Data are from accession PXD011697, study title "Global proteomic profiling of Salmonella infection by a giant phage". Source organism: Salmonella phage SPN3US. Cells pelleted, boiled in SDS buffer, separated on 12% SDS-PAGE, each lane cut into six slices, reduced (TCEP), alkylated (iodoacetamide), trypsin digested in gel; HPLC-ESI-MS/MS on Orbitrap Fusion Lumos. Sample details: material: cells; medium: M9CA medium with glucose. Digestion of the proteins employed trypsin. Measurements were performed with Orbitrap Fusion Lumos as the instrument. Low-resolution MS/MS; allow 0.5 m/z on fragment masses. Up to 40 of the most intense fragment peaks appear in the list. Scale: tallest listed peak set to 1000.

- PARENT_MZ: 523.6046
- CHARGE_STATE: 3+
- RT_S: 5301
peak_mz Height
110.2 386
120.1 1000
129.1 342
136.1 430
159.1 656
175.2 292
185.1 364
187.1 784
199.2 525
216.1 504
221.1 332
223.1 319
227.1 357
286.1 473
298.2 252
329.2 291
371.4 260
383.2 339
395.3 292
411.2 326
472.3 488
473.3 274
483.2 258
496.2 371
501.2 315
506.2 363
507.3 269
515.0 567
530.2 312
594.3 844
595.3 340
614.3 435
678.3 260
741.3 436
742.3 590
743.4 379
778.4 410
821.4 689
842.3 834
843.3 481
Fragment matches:
mz,ion
594.3,y6
741.3,y7
371.4,y7^2
842.3,y8
187.1,b2
286.1,b3
501.2,b5
614.3,b6
129.1,y1-18
483.2,b5-18
159.1,a2
120.1,imm F
595.3,y6+i
843.3,y8+i
Sequences that fit:
* DAVSQIITFGTM(ox)AAK (confidence 99%)
Modified residues: oxidation on M12
Theoretical neutral mass: 1567.7916 Da
Precursor error: +0.2 ppm
Matched intensity: 43%
Bonds covered: 7 of 14
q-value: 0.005
Neutral mass: 1567.792 Da